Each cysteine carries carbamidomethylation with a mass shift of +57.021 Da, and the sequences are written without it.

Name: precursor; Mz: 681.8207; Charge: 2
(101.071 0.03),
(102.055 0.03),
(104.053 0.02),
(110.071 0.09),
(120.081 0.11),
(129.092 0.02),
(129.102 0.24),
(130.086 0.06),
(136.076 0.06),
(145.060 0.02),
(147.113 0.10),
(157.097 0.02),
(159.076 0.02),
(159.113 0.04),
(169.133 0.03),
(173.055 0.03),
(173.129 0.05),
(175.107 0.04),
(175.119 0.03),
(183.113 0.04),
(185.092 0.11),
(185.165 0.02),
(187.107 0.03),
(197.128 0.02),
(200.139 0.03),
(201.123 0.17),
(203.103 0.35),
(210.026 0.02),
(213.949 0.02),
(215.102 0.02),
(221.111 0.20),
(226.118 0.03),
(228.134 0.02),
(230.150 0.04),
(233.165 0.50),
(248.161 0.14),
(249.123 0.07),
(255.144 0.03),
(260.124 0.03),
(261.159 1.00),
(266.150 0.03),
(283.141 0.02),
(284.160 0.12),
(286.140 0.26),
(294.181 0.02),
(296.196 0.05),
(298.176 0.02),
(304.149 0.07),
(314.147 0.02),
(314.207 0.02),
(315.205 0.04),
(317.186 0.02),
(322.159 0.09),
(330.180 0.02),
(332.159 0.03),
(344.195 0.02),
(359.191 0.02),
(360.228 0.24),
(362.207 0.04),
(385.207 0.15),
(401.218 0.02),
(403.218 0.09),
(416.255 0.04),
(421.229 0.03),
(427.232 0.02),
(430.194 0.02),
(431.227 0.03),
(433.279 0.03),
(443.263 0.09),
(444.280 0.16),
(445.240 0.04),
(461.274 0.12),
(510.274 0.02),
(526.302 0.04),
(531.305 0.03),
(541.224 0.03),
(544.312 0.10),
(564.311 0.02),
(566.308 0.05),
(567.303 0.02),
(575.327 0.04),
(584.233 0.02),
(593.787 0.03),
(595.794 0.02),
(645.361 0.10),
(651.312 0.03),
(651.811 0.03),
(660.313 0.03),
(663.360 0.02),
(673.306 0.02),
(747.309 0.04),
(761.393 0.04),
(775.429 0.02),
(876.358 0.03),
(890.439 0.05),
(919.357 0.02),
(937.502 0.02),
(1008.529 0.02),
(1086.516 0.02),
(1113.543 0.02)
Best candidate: [+43.0058]-EGDKEWMPVTK
Assignment confidence: low
Precursor neutral mass: 1361.627 Da
Annotated peaks: 147.113: y1 | 248.161: y2 | 444.280: y4 | 575.327: y5 | 761.393: y6 | 890.439: y7 | 595.794: y10++ | 173.055: b1 | 919.357: b7 | 129.102: y1-H2O | 130.086: y1-NH3 | 230.150: y2-H2O | 584.233: b5-H2O | 145.060: a1 | 673.306: precursor-NH3++ | 102.055: Imm-E | 104.053: Imm-M

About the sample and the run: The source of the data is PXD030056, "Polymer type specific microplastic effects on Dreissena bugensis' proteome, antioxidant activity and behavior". organism=Dreissena rostriformis bugensis. Experimental condition: material: digestive gland. Digested with trypsin. Measured on Q Exactive HF-X.